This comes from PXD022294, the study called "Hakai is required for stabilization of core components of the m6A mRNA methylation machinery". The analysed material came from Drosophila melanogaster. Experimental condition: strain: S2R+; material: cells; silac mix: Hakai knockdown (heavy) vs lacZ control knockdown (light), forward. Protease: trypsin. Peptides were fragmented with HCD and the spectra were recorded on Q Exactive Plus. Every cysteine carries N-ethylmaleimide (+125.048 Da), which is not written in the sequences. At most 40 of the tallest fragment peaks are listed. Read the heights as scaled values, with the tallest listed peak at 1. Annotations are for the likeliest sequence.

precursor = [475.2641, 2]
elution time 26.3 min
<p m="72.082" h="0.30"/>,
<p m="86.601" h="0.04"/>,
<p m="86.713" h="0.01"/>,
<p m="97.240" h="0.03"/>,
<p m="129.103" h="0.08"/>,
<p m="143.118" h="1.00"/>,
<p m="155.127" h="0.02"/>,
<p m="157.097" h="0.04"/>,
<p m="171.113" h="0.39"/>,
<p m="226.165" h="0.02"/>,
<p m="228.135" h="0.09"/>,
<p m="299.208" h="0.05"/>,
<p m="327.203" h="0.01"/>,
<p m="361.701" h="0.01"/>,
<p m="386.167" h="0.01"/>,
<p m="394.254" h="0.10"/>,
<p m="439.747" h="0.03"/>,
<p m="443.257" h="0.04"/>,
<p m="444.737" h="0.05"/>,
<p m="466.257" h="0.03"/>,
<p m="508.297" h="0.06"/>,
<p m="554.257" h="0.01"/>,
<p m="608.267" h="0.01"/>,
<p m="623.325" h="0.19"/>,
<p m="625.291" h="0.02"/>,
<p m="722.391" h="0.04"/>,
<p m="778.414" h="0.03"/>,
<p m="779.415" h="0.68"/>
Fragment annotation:
ion	m/z
a2	143.12
y8	779.42
b2	171.11
imm V	72.08
y6	623.33
y4	394.25
b3	228.14
VG-CO internal	129.10
y5	508.30
a4	299.21
y7	722.39
VG internal	157.10
prec-H2O++	466.26
y9++	439.75
y2	226.17
y1	155.13
b4	327.20
y7++	361.70
GVDN internal	386.17
ID: AVGVDNPAAK[+8.0142] 99%
Modifications: a heavy SILAC label on K10 | Monoisotopic mass: 948.5120 Da | Matched intensity: 93% | Cleavages seen: 8 of 9 | Protein match: T-complex protein 1 subunit beta (CCT2, Q9W392)